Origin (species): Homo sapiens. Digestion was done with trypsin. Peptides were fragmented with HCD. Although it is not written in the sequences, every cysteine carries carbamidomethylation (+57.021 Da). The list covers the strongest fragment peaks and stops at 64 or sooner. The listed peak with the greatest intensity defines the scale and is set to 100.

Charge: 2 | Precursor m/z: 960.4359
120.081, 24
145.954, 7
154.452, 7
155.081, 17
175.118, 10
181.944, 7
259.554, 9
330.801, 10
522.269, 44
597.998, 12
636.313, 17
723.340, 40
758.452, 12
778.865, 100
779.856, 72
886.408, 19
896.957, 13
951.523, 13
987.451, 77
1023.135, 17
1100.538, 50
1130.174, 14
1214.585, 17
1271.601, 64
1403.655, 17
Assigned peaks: 175.118 is y1 +R, 522.269 is y4 +PSY, 636.313 is y5 +N, 723.340 is y6 +S, 886.408 is y7 +Y, 987.451 is y8 +T, 1100.538 is y9 +L, 1214.585 is y10 +N, 1271.601 is y11 +G, 778.865 is y14++ +PGM, 155.081 is internal PG, 120.081 is F immonium
Match: FTDPGMGNLTYSNPSYR [99%]
Mods: none | Molecular formula: C84H122N22O28S | Theoretical neutral mass: 1918.8520 Da | From protein: Low-density lipoprotein receptor-related protein 4 (LRP4, O75096) | Protein positions: 1754-1770 | Organism: Homo sapiens